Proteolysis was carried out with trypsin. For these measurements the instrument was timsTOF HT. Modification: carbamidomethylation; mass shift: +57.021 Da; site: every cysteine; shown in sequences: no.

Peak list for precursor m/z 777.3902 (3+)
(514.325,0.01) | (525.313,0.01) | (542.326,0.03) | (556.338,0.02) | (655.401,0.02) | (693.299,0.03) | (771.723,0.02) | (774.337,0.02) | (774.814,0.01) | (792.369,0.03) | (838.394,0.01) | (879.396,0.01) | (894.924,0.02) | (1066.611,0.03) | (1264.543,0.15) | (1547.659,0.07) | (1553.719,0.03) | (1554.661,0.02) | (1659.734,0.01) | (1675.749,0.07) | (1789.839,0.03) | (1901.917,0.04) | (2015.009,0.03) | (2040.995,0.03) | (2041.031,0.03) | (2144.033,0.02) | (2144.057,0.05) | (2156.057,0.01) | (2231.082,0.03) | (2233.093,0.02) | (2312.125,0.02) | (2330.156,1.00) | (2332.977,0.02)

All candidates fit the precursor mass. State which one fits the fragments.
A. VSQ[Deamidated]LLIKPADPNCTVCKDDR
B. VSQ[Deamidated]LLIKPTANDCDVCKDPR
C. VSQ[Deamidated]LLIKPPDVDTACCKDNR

Option A, VSQ[Deamidated]LLIKPADPNCTVCKDDR.

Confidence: probable, 95%
Peak labels: 693.299 -> y5 | 792.369 -> y6 | 1264.543 -> y10 | 1547.659 -> y13 | 774.337 -> y13++ | 1675.749 -> y14 | 838.394 -> y14++ | 894.924 -> y15++ | 1901.917 -> y16 | 2015.009 -> y17 | 2144.057 -> y18 | 2231.082 -> y19 | 542.326 -> b5 | 655.401 -> b6 | 1066.611 -> b10 | 2040.995 -> b18 | 2156.057 -> b19 | 514.325 -> a5 | 771.723 -> parent-NH3+++ | 2330.156 -> parent